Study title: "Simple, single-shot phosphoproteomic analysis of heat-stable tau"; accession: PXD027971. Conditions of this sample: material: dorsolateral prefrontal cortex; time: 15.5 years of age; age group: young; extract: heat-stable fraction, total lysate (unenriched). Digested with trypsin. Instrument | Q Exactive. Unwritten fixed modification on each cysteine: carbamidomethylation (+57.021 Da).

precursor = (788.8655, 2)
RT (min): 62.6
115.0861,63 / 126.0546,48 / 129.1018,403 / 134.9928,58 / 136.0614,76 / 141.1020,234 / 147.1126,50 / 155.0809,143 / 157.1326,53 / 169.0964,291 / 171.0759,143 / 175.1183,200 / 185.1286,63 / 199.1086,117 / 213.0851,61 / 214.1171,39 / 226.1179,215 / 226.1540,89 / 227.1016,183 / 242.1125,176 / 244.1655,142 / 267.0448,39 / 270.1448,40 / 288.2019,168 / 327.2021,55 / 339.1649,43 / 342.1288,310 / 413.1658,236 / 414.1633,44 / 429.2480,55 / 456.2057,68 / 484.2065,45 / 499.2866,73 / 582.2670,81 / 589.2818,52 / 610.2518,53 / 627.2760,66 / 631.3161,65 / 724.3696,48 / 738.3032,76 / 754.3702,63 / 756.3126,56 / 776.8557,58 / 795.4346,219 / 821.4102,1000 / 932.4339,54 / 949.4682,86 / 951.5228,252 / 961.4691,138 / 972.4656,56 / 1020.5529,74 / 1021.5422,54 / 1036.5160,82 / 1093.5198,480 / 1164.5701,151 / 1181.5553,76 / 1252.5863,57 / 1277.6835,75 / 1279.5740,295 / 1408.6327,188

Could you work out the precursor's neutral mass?
The m/z less the proton mass (1.00728), all multiplied by 2, is 1575.716 Da.

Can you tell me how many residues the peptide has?
Peptide length = 15 residues.

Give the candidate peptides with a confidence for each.
APEDAGSQPGSYEIR
How sure: almost certain
Close rivals: nothing close

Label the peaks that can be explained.
141.1020: a2, 155.0809: internal PG, 169.0964: b2, 175.1183: y1, 199.1086: internal PE-CO, 226.1179: internal QP, 227.1016: internal PE, 242.1125: internal PGS, 270.1448: a3, 288.2019: y2, 342.1288: internal PED, 413.1658: b4, 456.2057: a5, 484.2065: b5, 610.2518: b7-H2O, 724.3696: y6, 738.3032: b8-H2O, 756.3126: b8, 821.4102: y7, 932.4339: y8-NH3, 949.4682: y8, 1036.5160: y9, 1093.5198: y10, 1164.5701: y11, 1279.5740: y12, 1408.6327: y13